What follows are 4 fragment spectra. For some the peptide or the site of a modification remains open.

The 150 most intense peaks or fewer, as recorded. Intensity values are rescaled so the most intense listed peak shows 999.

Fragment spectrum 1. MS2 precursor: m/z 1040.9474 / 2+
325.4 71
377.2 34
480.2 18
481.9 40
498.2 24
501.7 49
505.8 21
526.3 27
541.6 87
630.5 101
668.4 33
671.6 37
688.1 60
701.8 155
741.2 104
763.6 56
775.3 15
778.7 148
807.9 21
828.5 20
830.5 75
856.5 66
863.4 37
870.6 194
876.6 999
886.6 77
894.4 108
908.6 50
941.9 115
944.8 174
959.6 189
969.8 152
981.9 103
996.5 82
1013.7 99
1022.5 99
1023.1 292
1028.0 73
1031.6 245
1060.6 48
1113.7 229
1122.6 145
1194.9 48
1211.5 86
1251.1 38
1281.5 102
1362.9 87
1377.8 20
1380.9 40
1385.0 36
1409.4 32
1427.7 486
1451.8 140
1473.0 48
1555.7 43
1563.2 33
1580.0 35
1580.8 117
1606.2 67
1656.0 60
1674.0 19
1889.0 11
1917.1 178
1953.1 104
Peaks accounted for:
b5: 526.3
y6: 630.5
y14^2: 778.7
y8: 830.5
b8: 870.6
y16^2: 876.6
y9: 959.6
y18-18^2: 996.5
y10: 1060.6
b10: 1122.6
y11: 1211.5
b12: 1380.9
y13: 1427.7
b13: 1451.8
y14: 1555.7
b14: 1580.8
Top candidate: AEEPVKSEC[+47.9847]TEEAEEGPAK [very likely]
Bond coverage: 10 of 18 | Organism: Homo sapiens | Measured neutral mass: 2079.880 Da

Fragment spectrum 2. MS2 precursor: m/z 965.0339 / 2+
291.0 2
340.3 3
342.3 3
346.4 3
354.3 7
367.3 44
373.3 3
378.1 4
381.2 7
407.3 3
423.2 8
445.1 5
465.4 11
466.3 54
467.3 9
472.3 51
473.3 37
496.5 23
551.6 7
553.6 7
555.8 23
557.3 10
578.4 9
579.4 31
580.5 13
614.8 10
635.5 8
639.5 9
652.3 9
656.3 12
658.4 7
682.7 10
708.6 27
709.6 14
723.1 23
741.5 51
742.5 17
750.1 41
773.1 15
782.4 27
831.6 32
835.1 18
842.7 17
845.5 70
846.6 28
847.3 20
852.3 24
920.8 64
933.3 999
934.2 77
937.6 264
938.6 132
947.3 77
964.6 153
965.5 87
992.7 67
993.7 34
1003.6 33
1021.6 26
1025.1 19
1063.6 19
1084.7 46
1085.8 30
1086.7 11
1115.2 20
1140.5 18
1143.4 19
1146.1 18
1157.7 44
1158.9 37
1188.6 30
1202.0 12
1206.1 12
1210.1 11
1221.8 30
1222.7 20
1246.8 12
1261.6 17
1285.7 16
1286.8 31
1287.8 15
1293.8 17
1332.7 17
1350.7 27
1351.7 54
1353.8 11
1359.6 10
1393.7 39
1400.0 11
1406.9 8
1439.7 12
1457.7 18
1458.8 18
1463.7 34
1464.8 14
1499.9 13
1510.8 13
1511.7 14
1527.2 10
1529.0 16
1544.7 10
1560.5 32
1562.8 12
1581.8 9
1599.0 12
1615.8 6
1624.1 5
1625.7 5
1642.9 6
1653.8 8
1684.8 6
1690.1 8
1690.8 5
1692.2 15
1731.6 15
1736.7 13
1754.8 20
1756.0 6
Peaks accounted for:
b3: 367.3
b4: 466.3
b4 M+1: 467.3
y4: 472.3
b5: 579.4
b5 M+1: 580.5
b6: 708.6
b6 M+1: 709.6
y7: 741.5
y7 M+1: 742.5
y15^2: 831.6
b7: 845.5
b7 M+1: 846.6
y9: 937.6
y9 M+1: 938.6
b8: 992.7
b8 M+1: 993.7
y10: 1084.7
y10 M+1: 1085.8
b10: 1188.6
y11: 1221.8
y11 M+1: 1222.7
y12: 1350.7
y13: 1463.7
y13 M+1: 1464.8
Top candidate: [+26.0157]-LQVVLEHM[+15.9949]PVGPDAILR [very likely]
Bond coverage: 9 of 16 | Organism: Homo sapiens | Measured neutral mass: 1928.053 Da

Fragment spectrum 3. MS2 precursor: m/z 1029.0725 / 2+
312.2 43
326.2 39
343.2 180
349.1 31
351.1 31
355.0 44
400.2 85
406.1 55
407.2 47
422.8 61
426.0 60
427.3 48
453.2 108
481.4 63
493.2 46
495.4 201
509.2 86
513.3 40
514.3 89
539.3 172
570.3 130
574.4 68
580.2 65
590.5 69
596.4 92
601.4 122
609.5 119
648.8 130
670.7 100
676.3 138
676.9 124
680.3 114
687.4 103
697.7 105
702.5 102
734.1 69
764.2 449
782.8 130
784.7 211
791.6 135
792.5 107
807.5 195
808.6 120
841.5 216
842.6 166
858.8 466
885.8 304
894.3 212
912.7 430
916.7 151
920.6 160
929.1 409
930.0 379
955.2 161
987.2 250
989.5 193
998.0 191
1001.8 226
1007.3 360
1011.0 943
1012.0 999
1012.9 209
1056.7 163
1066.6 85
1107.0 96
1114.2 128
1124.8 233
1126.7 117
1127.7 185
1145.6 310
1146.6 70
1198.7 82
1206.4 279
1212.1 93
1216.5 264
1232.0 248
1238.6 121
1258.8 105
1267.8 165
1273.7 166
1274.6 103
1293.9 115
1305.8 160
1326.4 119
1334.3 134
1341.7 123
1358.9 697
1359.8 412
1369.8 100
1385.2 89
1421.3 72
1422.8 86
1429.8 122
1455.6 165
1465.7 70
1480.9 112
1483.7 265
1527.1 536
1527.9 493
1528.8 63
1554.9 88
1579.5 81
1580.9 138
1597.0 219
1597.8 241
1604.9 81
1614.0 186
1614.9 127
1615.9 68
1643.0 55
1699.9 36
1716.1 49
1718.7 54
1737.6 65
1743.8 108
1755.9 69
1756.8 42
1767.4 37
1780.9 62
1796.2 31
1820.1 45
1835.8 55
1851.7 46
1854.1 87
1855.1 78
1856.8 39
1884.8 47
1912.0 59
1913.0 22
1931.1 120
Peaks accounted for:
b4-17: 326.2
b4: 343.2
b5-17: 427.3
b6-18: 513.3
y6: 574.4
y14^2: 680.3
y7: 687.4
y16^2: 764.2
y8: 784.7
y9: 841.5
y10: 912.7
y20^2: 929.1
y11: 1012.0
y11 M+1: 1012.9
y12: 1124.8
b12-18: 1127.7
b12: 1145.6
b12 M+1: 1146.6
b13-18: 1198.7
b13: 1216.5
b14: 1273.7
b14 M+1: 1274.6
y14: 1358.9
y14 M+1: 1359.8
y15: 1429.8
b16-18: 1465.7
b16: 1483.7
y16: 1527.1
b17: 1597.0
b17 M+1: 1597.8
y17: 1614.0
y17 M+1: 1614.9
b20: 1854.1
b20 M+1: 1855.1
Top candidate: [+42.0106]-SAAATSPAPHLVAGPLLGTVGK [likely]
Measured neutral mass: 2056.130 Da

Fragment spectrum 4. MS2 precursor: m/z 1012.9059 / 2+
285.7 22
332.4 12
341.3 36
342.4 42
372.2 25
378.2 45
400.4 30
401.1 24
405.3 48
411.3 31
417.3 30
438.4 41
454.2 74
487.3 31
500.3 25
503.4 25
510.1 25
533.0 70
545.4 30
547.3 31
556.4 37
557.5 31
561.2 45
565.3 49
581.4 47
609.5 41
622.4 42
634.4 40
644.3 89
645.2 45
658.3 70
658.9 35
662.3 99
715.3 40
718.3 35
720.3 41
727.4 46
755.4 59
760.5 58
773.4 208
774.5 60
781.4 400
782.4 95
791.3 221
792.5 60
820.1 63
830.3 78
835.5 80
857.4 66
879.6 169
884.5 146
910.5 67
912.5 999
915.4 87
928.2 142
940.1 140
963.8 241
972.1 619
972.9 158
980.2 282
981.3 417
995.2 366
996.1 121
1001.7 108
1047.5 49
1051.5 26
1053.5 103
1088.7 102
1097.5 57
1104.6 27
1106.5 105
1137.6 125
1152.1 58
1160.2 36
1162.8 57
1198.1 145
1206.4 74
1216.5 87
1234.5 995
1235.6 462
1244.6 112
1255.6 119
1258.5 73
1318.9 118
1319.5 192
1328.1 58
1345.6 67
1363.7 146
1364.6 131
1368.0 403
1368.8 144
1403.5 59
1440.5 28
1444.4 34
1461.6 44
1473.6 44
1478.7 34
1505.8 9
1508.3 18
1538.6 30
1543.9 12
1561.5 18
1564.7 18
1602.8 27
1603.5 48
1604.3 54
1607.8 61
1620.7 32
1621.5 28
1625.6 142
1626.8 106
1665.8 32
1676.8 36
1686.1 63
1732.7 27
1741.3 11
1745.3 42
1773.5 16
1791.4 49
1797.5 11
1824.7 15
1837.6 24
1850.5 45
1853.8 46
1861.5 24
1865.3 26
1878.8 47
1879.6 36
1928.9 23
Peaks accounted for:
a3: 372.2
b3: 400.4
y3: 405.3
b4: 547.3
b5-18: 644.3
b5: 662.3
b6-18: 773.4
b6-18 M+1: 774.5
y7: 781.4
y7 M+1: 782.4
b6: 791.3
b6 M+1: 792.5
y17^2: 928.2
b17^2: 940.1
y11: 1137.6
y12-18 or a11: 1216.5
y12: 1234.5
y12 M+1: 1235.6
b11: 1244.6
y13-18: 1345.6
y13: 1363.7
y13 M+1: 1364.6
y14-17: 1461.6
y14: 1478.7
b14: 1505.8
y15-18: 1607.8
b15: 1620.7
b15 M+1: 1621.5
y15: 1625.6
y15 M+1: 1626.8
b16-17: 1732.7
b17: 1878.8
b17 M+1: 1879.6
Top candidate: [+42.0106]-KNDM[+15.9949]DEPPSGDFGGDEEK [very likely]
Bond coverage: 10 of 17 | Organism: Homo sapiens | Measured neutral mass: 2023.797 Da

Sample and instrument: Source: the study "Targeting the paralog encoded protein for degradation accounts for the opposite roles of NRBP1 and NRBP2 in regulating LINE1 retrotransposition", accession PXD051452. The sample derives from Homo sapiens. The digesting enzyme was trypsin. Fragments were measured at unit resolution, so match them within 0.5 m/z.